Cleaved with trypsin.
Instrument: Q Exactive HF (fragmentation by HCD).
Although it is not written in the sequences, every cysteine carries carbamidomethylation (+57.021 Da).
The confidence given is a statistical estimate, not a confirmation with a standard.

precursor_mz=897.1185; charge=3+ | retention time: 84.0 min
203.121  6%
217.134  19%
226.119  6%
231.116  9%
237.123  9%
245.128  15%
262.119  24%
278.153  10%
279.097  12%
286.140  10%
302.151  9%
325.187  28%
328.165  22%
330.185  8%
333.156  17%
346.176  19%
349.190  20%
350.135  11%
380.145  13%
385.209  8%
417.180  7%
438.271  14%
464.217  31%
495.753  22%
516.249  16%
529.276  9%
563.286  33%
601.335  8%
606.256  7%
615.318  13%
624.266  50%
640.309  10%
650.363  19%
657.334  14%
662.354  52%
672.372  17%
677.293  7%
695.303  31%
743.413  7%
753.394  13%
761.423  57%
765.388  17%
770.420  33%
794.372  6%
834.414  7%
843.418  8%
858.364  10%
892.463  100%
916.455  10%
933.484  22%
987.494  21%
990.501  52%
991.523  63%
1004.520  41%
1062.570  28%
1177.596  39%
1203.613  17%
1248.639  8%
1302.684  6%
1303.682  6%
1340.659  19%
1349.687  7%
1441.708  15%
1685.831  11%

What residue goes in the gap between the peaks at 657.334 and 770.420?
The separation is 113.086, consistent with leucine or isoleucine (L/I) at residue mass 113.084.

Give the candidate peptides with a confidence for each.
{"FNAPVQIYAPFTYDAVMVVVDAMK": 0.99}

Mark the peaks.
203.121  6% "int(VM-CO)"
217.134  19% "int(PF-CO)"
226.119  6% "?"
231.116  9% "int(VM)"
237.123  9% "?"
245.128  15% "int(PF)"
262.119  24% "b2"
278.153  10% "y2"
279.097  12% "int(YD)"
286.140  10% "int(DAV)"
302.151  9% "int(AVM)"
325.187  28% "int(PVQ)"
328.165  22% "int(PFT-H2O)"
330.185  8% "int(VMV)"
333.156  17% "b3"
346.176  19% "int(PFT)"
349.190  20% "y3"
350.135  11% "int(YDA)"
380.145  13% "int(TYD)"
385.209  8% "int(VVDA)"
417.180  7% "int(DAVM)"
438.271  14% "int(PVQI)"
464.217  31% "y4"
495.753  22% "?"
516.249  16% "?"
529.276  9% "b5"
563.286  33% "y5"
601.335  8% "int(PVQIY)"
606.256  7% "?"
615.318  13% "?"
624.266  50% "int(PFTYD)"
640.309  10% "b6-NH3"
650.363  19% "?"
657.334  14% "b6"
662.354  52% "y6"
672.372  17% "int(PVQIYA)"
677.293  7% "?"
695.303  31% "int(PFTYDA)"
743.413  7% "y7-H2O"
753.394  13% "b7-NH3"
761.423  57% "y7"
765.388  17% "?"
770.420  33% "b7"
794.372  6% "?"
834.414  7% "y15-H2O²⁺"
843.418  8% "y15²⁺"
858.364  10% "?"
892.463  100% "y8"
916.455  10% "b8-NH3"
933.484  22% "b8"
987.494  21% "b9-NH3"
990.501  52% "?"
991.523  63% "y9"
1004.520  41% "b9"
1062.570  28% "y10"
1177.596  39% "y11"
1203.613  17% "?"
1248.639  8% "b11"
1302.684  6% "?"
1303.682  6% "?"
1340.659  19% "y12"
1349.687  7% "b12"
1441.708  15% "y13"
1685.831  11% "y15"

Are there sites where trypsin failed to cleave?
No.

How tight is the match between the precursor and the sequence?
Compared with the calculated m/z (897.1183), the error amounts to +0.2 ppm.